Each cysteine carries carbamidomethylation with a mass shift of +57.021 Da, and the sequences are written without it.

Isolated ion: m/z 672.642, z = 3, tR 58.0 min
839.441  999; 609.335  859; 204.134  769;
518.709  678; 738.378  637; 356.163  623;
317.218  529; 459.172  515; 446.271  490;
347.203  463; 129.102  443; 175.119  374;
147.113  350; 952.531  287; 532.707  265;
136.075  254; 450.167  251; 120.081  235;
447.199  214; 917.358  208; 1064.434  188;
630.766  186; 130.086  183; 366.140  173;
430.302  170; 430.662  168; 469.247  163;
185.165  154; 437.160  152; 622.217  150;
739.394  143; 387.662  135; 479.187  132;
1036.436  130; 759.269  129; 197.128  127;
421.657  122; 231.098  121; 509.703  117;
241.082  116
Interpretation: [Acetyl]-DPDHDHTGFLTEYVATR (confidence 0.99)
Modifications: acetylation on the N-terminus
Theoretical neutral mass: 2014.9021 Da
Share of listed intensity explained: 41%
Backbone bonds with an ion: 9 of 16
Measured neutral mass: 2014.904 Da
Fragment matches: 175.119 [y1], 347.203 [y3], 446.271 [y4], 609.335 [y5], 738.378 [y6], 759.269 [b6], 430.662 [b7^2], 459.172 [b8^2], 532.707 [b9^2], 421.657 [b7-18^2], 450.167 [b8-18^2], 630.766 [b11-18^2], 231.098 [int TE], 120.081 [imm. F], 136.075 [imm. Y]

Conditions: Source organism: Homo sapiens. Sample conditions: clinical group: histologically normal; time: fetal; material: gut; extract: basic reversed-phase peptide fractionation; method: basic reversed-phase fractionation, LTQ Orbitrap Elite; fraction: 08. Precursor fragmentation: HCD.